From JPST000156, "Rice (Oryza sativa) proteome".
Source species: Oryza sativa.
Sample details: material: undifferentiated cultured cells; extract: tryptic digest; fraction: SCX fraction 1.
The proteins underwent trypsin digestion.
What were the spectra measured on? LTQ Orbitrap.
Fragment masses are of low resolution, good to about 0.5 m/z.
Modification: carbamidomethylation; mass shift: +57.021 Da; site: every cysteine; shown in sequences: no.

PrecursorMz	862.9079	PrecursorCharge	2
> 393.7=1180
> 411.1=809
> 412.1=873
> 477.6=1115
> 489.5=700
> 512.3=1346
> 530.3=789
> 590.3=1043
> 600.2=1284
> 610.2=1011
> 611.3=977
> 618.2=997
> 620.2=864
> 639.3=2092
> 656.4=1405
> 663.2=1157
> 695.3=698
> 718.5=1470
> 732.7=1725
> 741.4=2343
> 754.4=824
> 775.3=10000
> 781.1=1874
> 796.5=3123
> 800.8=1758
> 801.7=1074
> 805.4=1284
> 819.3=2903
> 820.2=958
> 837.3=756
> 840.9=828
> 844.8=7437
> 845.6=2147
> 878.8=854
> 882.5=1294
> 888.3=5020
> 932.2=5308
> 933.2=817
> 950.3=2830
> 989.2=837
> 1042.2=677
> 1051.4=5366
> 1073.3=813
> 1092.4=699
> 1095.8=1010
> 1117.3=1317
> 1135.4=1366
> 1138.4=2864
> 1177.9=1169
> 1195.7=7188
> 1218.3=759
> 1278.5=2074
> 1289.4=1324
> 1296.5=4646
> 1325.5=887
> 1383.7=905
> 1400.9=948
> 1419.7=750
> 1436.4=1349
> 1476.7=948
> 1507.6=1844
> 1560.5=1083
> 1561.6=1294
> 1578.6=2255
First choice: DGAGQTGSYIGQTAEAAK
How sure: confident
Molecular formula: C71H113N21O29; Calculated mass: 1723.8013 Da; Share of listed intensity explained: 59%; Taxon: Oryza sativa
Interpreted peaks: 590.3: y6, 775.3: y8, 888.3: y9, 1051.4: y10, 1138.4: y11, 1195.7: y12, 1296.5: y13, 741.4: y15^2, 805.4: y17^2, 530.3: b6, 837.3: b9, 950.3: b10, 1135.4: b12, 1436.4: b15, 1507.6: b16, 1578.6: b17, 1278.5: y13-H2O, 796.5: y17-H2O^2, 411.1: b5-H2O, 412.1: b5-NH3, 819.3: b9-H2O, 932.2: b10-H2O, 1419.7: b15-NH3, 1561.6: b17-NH3, 820.2: b9-H2O+i, 933.2: b10-H2O+i